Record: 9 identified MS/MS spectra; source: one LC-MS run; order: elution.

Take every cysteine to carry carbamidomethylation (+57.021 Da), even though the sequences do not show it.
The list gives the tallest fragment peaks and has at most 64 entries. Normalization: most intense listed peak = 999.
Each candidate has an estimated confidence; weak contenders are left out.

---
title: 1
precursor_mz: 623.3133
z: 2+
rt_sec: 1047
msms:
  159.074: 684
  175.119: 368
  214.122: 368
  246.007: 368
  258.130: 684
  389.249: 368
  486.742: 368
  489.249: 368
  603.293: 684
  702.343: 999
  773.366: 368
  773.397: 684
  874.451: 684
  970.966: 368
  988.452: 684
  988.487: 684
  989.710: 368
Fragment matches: [(159.07, "b2"), (175.12, "y1"), (214.12, "internal VN"), (489.25, "y4"), (603.29, "y5"), (702.34, "y6"), (773.40, "y7"), (874.45, "y8"), (988.49, "y9")]
Candidate: SAVNTAVNNEAR [99%]
Precursor mass error: +0.9 ppm | Neutral mass: 1244.612 Da | Residues the ladder does not order: S1-A2, N9-A11

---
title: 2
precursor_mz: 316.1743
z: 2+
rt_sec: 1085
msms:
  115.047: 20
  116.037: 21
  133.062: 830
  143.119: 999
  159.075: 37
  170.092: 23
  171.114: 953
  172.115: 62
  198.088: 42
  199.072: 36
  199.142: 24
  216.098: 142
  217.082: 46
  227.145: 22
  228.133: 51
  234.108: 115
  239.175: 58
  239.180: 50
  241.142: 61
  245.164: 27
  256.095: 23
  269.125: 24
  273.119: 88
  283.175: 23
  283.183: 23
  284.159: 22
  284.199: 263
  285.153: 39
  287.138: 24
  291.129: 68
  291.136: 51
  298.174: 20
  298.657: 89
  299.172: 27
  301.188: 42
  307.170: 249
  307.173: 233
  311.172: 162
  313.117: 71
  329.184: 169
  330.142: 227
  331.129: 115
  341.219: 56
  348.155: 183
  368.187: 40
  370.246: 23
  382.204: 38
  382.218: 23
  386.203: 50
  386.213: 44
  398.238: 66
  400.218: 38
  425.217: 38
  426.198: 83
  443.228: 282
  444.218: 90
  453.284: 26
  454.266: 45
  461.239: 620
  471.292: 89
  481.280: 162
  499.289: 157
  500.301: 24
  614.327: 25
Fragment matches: [(116.04, "y1-17"), (133.06, "y1"), (143.12, "a2"), (159.08, "internal GT"), (171.11, "b2"), (172.12, "b2 iso1"), (216.10, "y2-18"), (217.08, "y2-17"), (228.13, "internal LGG"), (234.11, "y2"), (273.12, "y3-18"), (284.20, "b3"), (291.13, "y3"), (307.17, "precursor-18(2+)"), (329.18, "internal LGGT"), (330.14, "y4-18"), (331.13, "y4-17"), (341.22, "b4"), (348.16, "y4"), (370.25, "a5"), (398.24, "b5"), (443.23, "y5-18"), (444.22, "y5-17"), (461.24, "y5"), (471.29, "a6"), (481.28, "b6-18"), (499.29, "b6"), (500.30, "b6 iso1")]
Candidate: AVLGGTN [99%]
Precursor mass error: +0.6 ppm | Neutral mass: 630.334 Da | Residues the ladder does not order: A1-V2

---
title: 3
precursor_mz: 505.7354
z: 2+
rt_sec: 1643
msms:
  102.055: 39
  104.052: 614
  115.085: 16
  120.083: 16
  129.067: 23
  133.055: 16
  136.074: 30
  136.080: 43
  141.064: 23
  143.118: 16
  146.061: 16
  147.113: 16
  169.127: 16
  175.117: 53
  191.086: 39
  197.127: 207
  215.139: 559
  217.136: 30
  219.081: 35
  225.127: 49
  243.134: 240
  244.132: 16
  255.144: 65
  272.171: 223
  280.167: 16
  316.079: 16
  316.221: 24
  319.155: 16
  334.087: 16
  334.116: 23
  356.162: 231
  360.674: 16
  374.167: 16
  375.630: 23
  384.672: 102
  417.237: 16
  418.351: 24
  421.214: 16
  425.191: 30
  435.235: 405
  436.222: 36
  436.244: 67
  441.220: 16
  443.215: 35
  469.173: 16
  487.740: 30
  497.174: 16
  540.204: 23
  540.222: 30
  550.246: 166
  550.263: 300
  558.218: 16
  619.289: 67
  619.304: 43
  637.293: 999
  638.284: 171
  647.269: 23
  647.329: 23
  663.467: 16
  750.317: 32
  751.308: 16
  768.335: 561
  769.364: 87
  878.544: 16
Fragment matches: [(102.06, "a1"), (104.05, "Imm-M"), (136.07, "Imm-Y"), (175.12, "y1"), (191.09, "internal MS-28"), (215.14, "a2"), (219.08, "internal MS"), (225.13, "b2-18"), (243.13, "b2"), (255.14, "y2-17"), (272.17, "y2"), (319.16, "y5(2+)"), (356.16, "b3-18"), (384.67, "y6(2+)"), (435.24, "y3"), (436.24, "y3 iso1"), (441.22, "y7(2+)"), (497.17, "internal MSDY"), (550.26, "y4"), (558.22, "b5-18"), (619.29, "y5-18"), (637.29, "y5"), (750.32, "y6-18"), (751.31, "y6-17"), (768.34, "y6")]
Candidate: ELMSDYPR [99%]
Precursor mass error: +2.3 ppm | Neutral mass: 1009.456 Da | Residues the ladder does not order: none

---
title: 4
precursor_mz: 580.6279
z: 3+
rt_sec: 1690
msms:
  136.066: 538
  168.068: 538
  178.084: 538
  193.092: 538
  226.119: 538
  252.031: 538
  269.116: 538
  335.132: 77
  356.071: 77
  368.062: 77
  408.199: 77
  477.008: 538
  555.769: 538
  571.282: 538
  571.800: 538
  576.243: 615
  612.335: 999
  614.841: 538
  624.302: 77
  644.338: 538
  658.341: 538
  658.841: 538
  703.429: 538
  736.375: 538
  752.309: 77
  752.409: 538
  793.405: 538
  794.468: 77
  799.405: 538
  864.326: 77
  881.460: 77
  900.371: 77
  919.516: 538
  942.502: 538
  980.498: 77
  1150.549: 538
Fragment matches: [(269.12, "b3"), (408.20, "b5-17"), (614.84, "y10(2+)"), (658.34, "y11(2+)"), (658.84, "y11(2+) iso1"), (736.38, "y13(2+)"), (752.41, "y6"), (793.41, "y14(2+)"), (881.46, "y7"), (980.50, "y8")]
Candidate: GPNGVSFTVEQGKTYR [90%]
Precursor mass error: -1.1 ppm | Neutral mass: 1738.862 Da | Residues the ladder does not order: G1-P2, G4-V5, F7-T8, Q11-R16

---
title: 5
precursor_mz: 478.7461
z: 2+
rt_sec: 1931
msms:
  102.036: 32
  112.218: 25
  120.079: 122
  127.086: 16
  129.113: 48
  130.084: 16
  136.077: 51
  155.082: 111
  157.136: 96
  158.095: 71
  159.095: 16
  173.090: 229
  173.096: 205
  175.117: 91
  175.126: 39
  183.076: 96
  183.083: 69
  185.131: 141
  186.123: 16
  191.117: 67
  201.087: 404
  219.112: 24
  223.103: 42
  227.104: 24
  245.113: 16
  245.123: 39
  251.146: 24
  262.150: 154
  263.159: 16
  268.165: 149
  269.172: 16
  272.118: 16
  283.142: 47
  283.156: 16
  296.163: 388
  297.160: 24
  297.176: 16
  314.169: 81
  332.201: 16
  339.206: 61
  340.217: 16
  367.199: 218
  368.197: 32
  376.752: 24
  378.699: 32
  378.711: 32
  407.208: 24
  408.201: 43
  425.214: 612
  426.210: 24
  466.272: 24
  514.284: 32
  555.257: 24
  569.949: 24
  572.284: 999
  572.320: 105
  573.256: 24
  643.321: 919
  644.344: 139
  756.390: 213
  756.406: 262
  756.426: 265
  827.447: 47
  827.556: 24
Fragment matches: [(120.08, "Imm-F"), (129.11, "Imm-R"), (136.08, "Imm-Y"), (157.14, "internal AL-28"), (158.10, "y1-17"), (173.09, "a2"), (175.12, "y1"), (183.08, "b2-18"), (185.13, "internal AL"), (191.12, "internal AF-28"), (201.09, "b2"), (219.11, "internal AF"), (245.12, "y2-17"), (262.15, "y2"), (296.16, "b3-18"), (314.17, "b3"), (332.20, "internal LAF"), (367.20, "b4-18"), (368.20, "b4-18 iso1"), (378.71, "y6(2+)"), (407.21, "y3-18"), (425.21, "y3"), (555.26, "y4-17"), (572.28, "y4"), (643.32, "y5"), (756.41, "y6"), (827.45, "y7")]
Candidate: EALAFYSR [99%]
Precursor mass error: +1.4 ppm | Neutral mass: 955.478 Da | Residues the ladder does not order: none

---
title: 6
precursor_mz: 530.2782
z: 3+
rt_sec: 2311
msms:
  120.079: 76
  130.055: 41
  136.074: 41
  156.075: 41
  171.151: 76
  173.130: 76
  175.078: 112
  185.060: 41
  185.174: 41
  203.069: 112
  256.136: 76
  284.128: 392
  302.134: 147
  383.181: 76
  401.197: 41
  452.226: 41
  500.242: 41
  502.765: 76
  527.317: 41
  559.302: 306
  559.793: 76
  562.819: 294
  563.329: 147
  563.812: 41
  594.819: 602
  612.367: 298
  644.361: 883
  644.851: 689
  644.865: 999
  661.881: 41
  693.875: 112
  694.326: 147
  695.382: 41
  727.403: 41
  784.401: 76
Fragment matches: [(175.08, "a2"), (185.06, "b2-18"), (203.07, "b2"), (284.13, "b3-18"), (302.13, "b3"), (383.18, "b4-18"), (401.20, "b4"), (502.77, "y8(2+)"), (559.30, "y9(2+)"), (562.82, "y10-64(2+)"), (563.33, "y10-64(2+) iso1"), (594.82, "y10(2+)"), (644.36, "y11(2+)"), (644.87, "y11(2+) iso1"), (661.88, "y12-64(2+)"), (693.88, "y12(2+)"), (694.33, "y5"), (784.40, "y7-64")]
Candidate: DSVVALRGPSWM[Oxidation]VR [90%]
Precursor mass error: -4.0 ppm | Neutral mass: 1587.813 Da | Residues the ladder does not order: D1-S2, R7-P9, S10-R14

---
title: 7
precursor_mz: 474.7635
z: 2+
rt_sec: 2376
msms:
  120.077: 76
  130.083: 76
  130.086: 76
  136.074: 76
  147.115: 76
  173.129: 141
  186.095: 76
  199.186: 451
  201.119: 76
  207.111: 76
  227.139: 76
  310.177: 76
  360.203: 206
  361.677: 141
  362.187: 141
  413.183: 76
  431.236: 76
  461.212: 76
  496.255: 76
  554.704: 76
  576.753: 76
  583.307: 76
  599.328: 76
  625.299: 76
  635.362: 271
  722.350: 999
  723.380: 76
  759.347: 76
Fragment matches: [(130.09, "y1-17"), (136.07, "Imm-Y"), (147.12, "y1"), (310.18, "y2"), (361.68, "y5(2+)"), (413.18, "internal PEW"), (496.26, "y3"), (625.30, "y4"), (722.35, "y5")]
Candidate: LLPEWYK [99%]
Precursor mass error: +0.8 ppm | Neutral mass: 947.512 Da | Residues the ladder does not order: none

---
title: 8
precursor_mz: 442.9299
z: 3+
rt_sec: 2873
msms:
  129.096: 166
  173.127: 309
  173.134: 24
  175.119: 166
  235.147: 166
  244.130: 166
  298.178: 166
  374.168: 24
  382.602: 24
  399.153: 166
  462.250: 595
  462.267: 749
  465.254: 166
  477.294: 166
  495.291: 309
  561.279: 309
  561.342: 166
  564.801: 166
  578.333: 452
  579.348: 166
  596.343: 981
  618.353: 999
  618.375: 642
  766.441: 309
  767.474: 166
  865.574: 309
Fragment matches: [(175.12, "y1"), (244.13, "internal GVS"), (462.27, "y4"), (465.25, "y9-17(2+)"), (477.29, "b5-18"), (495.29, "b5"), (561.34, "y5"), (578.33, "b6-18"), (596.34, "b6"), (618.35, "y6"), (766.44, "b8")]
Candidate: IPGLNTLGVSLSR [99%]
Precursor mass error: +0.9 ppm | Neutral mass: 1325.768 Da | Residues the ladder does not order: I1-N5, S10-S12

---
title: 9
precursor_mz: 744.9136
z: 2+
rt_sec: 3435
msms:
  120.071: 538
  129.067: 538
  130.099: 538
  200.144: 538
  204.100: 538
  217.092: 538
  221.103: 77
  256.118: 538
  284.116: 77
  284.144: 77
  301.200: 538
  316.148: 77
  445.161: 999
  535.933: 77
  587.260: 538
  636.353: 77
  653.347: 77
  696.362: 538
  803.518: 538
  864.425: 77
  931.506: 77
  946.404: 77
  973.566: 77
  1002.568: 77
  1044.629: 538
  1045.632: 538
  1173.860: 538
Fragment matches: [(316.15, "b3"), (587.26, "b6"), (803.52, "y7"), (973.57, "y9"), (1044.63, "y10"), (1045.63, "y10 iso1")]
Candidate: TDVEAAVDLTTLLK [90%]
Precursor mass error: +2.9 ppm | Neutral mass: 1487.813 Da | Residues the ladder does not order: T1-V3, D8-K14

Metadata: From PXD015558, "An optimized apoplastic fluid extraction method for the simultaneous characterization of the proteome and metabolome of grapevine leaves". Sample source (organism): Vitis vinifera. Sample details: material: leaf apoplastic fluid; extract: apoplastic proteins, methanol/ammonium acetate precipitated, in-gel trypsin digest. The proteins were cleaved with trypsin. These spectra were measured on TripleTOF 6600.